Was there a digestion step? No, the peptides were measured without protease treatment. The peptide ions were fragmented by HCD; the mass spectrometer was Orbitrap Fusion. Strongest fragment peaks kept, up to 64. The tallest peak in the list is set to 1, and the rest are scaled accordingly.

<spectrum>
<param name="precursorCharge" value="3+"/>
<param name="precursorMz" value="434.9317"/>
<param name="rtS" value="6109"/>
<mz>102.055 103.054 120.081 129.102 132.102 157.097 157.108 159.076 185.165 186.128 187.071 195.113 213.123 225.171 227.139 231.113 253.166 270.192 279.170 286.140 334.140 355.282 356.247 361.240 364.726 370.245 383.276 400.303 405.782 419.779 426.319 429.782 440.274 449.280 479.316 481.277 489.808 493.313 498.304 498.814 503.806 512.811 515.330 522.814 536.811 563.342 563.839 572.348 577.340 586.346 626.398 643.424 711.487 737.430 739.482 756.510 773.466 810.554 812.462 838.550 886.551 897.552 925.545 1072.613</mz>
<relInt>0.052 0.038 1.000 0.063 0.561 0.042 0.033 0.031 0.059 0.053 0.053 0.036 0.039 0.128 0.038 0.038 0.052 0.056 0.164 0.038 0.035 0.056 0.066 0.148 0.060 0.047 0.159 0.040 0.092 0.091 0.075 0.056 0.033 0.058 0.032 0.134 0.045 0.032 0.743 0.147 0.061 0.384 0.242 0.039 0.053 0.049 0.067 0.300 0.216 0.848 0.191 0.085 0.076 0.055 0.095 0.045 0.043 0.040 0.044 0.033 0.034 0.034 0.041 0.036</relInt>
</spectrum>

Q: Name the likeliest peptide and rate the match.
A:
* RLLDKLVGEFL | 0.99

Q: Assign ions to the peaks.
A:
- immonium E, 102.055
- immonium F, 120.081
- int(VG-CO), 129.102
- y(1), 132.102
- int(VG), 157.097
- int(GE-CO), 159.076
- int(GE), 187.071
- b(2)-NH3, 253.166
- b(2), 270.192
- y(2), 279.170
- int(VGE), 286.140
- int(GEF), 334.140
- a(3), 355.282
- b(6)-H2O++, 361.240
- b(6)++, 370.245
- b(3), 383.276
- b(7)++, 419.779
- b(4)-NH3, 481.277
- b(4), 498.304
- b(9)-H2O++, 503.806
- b(9)++, 512.811
- b(10)-H2O++, 577.340
- b(10)++, 586.346
- b(5), 626.398
- a(6), 711.487
- b(6), 739.482
- a(7), 810.554
- b(7), 838.550

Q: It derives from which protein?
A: Lysine--tRNA ligase (KARS1, Q15046), residues 442 to 452.